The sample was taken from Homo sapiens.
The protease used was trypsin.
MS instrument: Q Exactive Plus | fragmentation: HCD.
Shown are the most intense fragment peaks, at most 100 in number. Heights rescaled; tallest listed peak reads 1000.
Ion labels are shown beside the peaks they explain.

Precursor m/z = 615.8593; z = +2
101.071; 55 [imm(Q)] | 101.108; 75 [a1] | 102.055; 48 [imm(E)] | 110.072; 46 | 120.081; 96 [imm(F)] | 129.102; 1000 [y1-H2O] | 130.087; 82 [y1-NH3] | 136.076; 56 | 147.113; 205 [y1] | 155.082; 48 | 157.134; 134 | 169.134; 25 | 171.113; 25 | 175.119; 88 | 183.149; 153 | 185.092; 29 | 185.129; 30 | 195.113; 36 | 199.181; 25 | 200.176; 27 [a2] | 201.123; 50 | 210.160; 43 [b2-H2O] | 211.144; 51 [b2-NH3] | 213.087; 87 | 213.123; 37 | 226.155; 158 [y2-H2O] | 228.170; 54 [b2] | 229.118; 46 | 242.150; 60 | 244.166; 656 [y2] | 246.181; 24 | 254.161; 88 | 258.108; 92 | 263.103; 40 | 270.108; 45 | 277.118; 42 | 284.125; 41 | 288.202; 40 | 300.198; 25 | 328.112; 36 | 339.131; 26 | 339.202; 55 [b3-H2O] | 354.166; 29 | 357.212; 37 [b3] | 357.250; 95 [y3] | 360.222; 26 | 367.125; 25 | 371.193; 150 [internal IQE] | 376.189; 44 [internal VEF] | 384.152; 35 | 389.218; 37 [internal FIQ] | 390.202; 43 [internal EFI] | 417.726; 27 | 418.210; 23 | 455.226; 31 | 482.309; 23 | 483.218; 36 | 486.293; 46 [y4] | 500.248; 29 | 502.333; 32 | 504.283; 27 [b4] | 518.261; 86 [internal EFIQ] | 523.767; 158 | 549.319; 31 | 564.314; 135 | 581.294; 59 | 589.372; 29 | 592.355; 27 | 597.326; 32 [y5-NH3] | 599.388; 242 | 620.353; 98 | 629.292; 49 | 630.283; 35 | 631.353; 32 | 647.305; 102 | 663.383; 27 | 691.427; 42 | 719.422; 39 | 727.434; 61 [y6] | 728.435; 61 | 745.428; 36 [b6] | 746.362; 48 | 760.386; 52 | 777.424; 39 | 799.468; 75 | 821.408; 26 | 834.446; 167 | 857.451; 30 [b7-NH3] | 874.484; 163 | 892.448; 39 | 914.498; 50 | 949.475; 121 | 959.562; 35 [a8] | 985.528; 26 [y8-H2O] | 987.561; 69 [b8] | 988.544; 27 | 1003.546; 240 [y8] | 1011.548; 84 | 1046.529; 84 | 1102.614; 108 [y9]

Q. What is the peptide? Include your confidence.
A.
- KVEFIQELPK | 0.99

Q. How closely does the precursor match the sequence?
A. The calculated m/z equals 615.8583; accordingly, the error equals +1.7 ppm.